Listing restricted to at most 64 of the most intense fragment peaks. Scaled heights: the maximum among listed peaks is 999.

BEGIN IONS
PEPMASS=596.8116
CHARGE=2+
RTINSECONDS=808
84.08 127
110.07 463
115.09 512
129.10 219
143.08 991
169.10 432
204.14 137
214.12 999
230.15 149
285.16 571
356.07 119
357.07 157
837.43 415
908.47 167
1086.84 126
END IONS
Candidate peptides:
#1 AAAAASSASTVTKG (90%)
Modified residues: none
Calculated monoisotopic mass: 1191.6095 Da
Share of listed intensity explained: 73%
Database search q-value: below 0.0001
Source protein: Phasin (Pden_0959, A1B0M6)
Protein positions: 144-157
Stretches of unproven order: S6-T12, K13-G14
Ion assignments:
ion	m/z
y2 +KG	204.14
y9	837.43
y10 +A	908.47
b2 +AA	143.08
b3 +A	214.12
b4 +A	285.16
a2	115.09
TK internal	230.15
imm(K-NH3)	84.08

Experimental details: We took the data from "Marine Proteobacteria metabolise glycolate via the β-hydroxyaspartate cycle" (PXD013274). The sample derives from Paracoccus denitrificans PD1222. The enzyme used for digestion was trypsin. For these measurements the instrument was Q Exactive.